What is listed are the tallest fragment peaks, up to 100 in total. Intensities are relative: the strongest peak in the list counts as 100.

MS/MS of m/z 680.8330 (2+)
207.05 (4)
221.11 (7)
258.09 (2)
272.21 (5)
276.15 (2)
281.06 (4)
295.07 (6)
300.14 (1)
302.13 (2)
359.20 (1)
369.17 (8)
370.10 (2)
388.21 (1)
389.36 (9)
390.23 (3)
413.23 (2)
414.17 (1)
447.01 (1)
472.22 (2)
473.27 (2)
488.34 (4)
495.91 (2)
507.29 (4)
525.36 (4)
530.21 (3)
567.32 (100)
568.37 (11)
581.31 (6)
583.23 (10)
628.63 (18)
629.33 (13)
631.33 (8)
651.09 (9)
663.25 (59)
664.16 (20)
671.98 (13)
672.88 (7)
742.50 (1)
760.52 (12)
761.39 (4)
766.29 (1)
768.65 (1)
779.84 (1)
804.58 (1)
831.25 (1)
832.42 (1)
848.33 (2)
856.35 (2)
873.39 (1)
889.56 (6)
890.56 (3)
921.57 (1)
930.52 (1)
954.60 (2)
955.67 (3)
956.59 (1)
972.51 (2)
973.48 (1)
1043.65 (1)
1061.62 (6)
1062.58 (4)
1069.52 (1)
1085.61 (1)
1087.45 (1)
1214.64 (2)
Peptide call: LGED(+57.02)EGNTVLEK
Chance of being right: 85%
Elemental formula: C56H93N15O24
Intensity explained: 22%
Source protein: SWI/SNF global transcription activator complex subunit SWP82 (SWP82, P43554)
Precursor neutral mass: 1359.651 Da
Fragment annotation: 671.98 p-H2O 2+ | 760.52 y7 | 583.23 b5-H2O | 389.36 y3 | 1061.62 y9 | 889.56 y8 | 272.21 a3 | 488.34 y4 | 761.39 y7 iso1 | 1062.58 y9 iso1 | 890.56 y8 iso1 | 390.23 y3 iso1 | 276.15 y2 | 472.22 b4 | 972.51 b9 | 954.60 b9-H2O | 856.35 b8-NH3 | 1214.64 b11 | 973.48 b9 iso1 | 1085.61 b10 | 873.39 b8

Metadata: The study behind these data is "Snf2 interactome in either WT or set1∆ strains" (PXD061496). Source organism: Saccharomyces cerevisiae. The sample: material: Snf2-GFP affinity purification; extract: GFP nanobody pull-down, in-gel trypsin digest. The proteins underwent trypsin digestion. Acquisition instrument: Orbitrap Fusion. Low-resolution MS/MS; allow 0.5 m/z on fragment masses.